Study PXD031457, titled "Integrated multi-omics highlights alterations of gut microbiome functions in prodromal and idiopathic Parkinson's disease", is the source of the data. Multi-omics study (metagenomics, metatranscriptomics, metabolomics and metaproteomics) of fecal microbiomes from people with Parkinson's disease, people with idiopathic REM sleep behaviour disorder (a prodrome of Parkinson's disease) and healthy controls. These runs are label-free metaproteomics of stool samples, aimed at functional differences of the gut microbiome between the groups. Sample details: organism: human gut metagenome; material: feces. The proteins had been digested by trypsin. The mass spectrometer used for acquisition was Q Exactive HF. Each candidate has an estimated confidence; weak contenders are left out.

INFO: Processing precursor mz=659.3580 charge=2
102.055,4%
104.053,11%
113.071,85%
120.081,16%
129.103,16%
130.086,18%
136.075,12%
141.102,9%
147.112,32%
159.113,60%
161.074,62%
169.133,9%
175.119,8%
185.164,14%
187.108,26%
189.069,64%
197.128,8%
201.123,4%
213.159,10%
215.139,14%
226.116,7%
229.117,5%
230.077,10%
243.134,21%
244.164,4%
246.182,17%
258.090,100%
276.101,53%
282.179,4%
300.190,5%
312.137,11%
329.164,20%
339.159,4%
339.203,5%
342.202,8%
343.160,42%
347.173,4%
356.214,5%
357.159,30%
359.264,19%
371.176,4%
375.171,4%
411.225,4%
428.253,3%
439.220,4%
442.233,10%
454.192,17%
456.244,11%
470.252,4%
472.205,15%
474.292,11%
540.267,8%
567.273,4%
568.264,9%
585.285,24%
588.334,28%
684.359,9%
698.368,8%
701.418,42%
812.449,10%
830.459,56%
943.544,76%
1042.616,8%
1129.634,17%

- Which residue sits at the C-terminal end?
  Residue: lysine (K).

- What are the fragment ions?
  147.112 (y1 +K) | 246.182 (y2 +V) | 359.264 (y3 +L) | 474.292 (y4 +D) | 588.334 (y5 +N) | 701.418 (y6 +L) | 830.459 (y7 +E) | 943.544 (y8 +L) | 1042.616 (y9 +V) | 189.069 (b2 +GM) | 276.101 (b3 +S) | 375.171 (b4 +V) | 129.103 (y1-H2O) | 130.086 (y1-NH3) | 812.449 (y7-H2O) | 258.090 (b3-H2O) | 357.159 (b4-H2O) | 161.074 (a2) | 347.173 (a4) | 159.113 (int(SV-CO)) | 185.164 (int(VL-CO)) | 187.108 (int(SV)) | 201.123 (int(DL-CO)) | 213.159 (int(VL)) | 215.139 (int(LE-CO)) | 229.117 (int(DL)) | 230.077 (int(ND)) | 243.134 (int(LE)) | 282.179 (int(SVL-H2O)) | 300.190 (int(SVL)) | 342.202 (int(VLE)) | 343.160 (int(LND)) | 356.214 (int(LEL)) | 442.233 (int(NDLV)) | 456.244 (int(LNDL)) | 472.205 (int(ELND)) | 102.055 (immonium E) | 104.053 (immonium M)

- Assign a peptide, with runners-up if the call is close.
  GMSVLELNDLVK
Confidence in the match: near certain